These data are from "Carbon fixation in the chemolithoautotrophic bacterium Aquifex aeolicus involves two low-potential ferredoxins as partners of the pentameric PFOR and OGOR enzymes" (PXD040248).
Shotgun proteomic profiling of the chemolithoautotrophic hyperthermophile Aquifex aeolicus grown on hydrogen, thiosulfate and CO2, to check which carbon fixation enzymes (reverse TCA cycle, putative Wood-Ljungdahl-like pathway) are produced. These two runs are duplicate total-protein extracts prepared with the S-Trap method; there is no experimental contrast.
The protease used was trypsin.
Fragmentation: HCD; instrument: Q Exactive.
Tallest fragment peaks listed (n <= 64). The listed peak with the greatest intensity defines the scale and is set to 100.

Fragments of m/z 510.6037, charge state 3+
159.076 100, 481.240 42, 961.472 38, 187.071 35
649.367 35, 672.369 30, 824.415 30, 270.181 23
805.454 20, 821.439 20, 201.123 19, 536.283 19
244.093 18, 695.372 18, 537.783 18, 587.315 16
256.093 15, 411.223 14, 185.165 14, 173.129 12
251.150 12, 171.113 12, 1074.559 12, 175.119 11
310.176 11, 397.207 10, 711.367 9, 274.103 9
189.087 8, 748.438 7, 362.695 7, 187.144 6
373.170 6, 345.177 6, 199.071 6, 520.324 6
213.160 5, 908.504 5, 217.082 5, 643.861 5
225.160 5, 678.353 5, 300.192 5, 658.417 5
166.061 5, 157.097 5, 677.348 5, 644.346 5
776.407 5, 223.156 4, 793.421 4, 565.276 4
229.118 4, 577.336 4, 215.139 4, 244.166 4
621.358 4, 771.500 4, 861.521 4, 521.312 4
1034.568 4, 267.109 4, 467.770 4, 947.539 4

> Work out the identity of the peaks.
159.076 -> a2 | 481.240 -> y8++ | 961.472 -> y8 | 187.071 -> b2 | 672.369 -> y12++ | 824.415 -> y7 | 270.181 -> int GLV | 201.123 -> int LS | 244.093 -> b3 | 695.372 -> y6 | 537.783 -> y9++ | 587.315 -> y10++ | 185.165 -> int LV-CO | 173.129 -> int LS-CO | 251.150 -> int IH | 171.113 -> int GL | 1074.559 -> y9 | 310.176 -> y2 | 397.207 -> y3 | 213.160 -> int LV | 643.861 -> y11++ | 223.156 -> int IH-CO | 267.109 -> int HE

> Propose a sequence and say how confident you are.
DAGLVIHEGQLSYK (confidence 0.99)

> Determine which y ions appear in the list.
y2, y3, y6, y7, y8, y9, y10, y11 and y12.

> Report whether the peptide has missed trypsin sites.
Missed cleavages: none.

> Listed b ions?
b2 and b3.